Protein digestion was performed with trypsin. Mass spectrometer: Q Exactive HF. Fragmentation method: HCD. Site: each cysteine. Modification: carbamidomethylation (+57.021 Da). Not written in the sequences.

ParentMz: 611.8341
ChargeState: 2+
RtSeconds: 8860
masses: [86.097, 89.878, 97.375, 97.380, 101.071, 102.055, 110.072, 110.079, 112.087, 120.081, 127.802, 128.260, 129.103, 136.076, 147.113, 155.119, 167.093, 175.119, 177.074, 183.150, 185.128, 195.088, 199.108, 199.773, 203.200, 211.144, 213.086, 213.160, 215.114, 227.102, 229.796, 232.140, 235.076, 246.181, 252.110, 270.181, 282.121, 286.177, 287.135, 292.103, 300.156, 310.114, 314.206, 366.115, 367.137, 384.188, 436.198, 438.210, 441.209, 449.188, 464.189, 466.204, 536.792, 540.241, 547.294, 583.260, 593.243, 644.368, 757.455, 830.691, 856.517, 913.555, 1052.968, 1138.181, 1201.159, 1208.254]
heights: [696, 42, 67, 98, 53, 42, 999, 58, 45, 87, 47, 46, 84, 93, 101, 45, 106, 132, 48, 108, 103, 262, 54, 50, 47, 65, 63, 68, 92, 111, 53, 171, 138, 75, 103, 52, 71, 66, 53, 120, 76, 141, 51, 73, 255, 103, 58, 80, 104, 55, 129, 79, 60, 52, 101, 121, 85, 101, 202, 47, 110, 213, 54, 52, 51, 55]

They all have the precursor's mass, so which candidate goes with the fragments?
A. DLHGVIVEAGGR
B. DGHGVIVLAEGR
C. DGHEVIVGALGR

B; DGHGVIVLAEGR. Matched fragment ions of the b and y series: 2 for A, 8 for B and 4 for C.

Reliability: near certain, 99%
Marked peaks:
110.072 Imm-H
86.097 Imm-L/I
195.088 int GH
367.137 b4
757.455 y7
232.140 y2
310.114 b3
175.119 y1
292.103 b3-H2O
856.517 y8
167.093 int GH-CO
252.110 int GHG
185.128 int LA
644.368 y6
215.114 y2-NH3
438.210 a5
466.204 b5
282.121 a3
213.160 int VI
270.181 int GVI
112.087 Imm-R-NH3
102.055 Imm-E